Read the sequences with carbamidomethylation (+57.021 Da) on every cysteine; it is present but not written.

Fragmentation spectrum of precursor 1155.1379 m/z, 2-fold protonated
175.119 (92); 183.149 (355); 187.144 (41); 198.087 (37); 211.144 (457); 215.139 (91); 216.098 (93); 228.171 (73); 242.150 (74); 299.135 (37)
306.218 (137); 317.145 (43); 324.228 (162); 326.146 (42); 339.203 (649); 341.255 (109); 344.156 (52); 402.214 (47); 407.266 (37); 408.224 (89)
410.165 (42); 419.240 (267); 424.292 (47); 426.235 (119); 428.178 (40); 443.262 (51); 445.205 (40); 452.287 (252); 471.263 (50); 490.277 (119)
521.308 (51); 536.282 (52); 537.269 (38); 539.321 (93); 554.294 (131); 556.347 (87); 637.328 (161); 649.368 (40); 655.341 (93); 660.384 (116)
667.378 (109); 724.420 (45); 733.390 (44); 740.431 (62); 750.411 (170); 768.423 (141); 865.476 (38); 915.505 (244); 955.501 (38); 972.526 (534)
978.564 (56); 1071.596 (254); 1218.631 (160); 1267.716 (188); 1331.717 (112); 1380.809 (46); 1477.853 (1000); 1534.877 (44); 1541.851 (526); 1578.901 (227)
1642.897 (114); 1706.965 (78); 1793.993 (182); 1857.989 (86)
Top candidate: LPLQSQTPIIM[Oxidation]VGPGTGLAPFR (prob. 99%)
Modified residues: oxidation on M11; Chemical formula: C105H173N27O29S; Precursor error: -0.0 ppm; Share of listed intensity explained: 89%; Cleavages seen: 16 of 21; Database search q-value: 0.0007; Precursor neutral mass: 2308.261 Da
Peak identities:
- y1, 175.12
- y3, 419.24
- y4, 490.28
- y6, 660.38
- y9, 915.51
- y10, 972.53
- y11, 1071.60
- y12, 1218.63
- y13, 1331.72
- y15, 1541.85
- y16, 1642.90
- y18, 1857.99
- b2, 211.14
- b3, 324.23
- b4, 452.29
- b5, 539.32
- b6, 667.38
- b7, 768.42
- b8, 865.48
- b9, 978.56
- y3-NH3, 402.21
- y10-NH3, 955.50
- y13-CH4SO, 1267.72
- y14-CH4SO, 1380.81
- y15-CH4SO, 1477.85
- y16-CH4SO, 1578.90
- y17-CH4SO, 1706.97
- y18-CH4SO, 1793.99
- b3-H2O, 306.22
- b5-H2O, 521.31
- b6-H2O, 649.37
- b7-H2O, 750.41
- a2, 183.15
- a4, 424.29
- a7, 740.43
- internal-QS-H2O, 198.09
- internal-QS, 216.10
- internal-LQ, 242.15
- internal-SQT-H2O, 299.14
- internal-SQT, 317.15
- internal-QSQ-H2O, 326.15
- internal-PLQ, 339.20
- internal-QSQ, 344.16
- internal-PLQS, 426.24
- internal-QSQT, 445.21
- internal-PIIM[Oxidation], 471.26
- internal-PLQSQ, 554.29
- internal-PLQSQT, 655.34

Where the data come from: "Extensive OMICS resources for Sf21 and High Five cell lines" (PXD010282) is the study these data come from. The study's record names Spodoptera frugiperda and Trichoplusia ni. Experimental condition: strain: Sf21; material: cells; extract: tryptic peptides, high pH reversed-phase prefractionated; method: MaxQuant Andromeda peak list, HCD FTMS. Protease used: trypsin. Processing: isotope clusters collapsed and converted to charge 1; other peaks left as measured.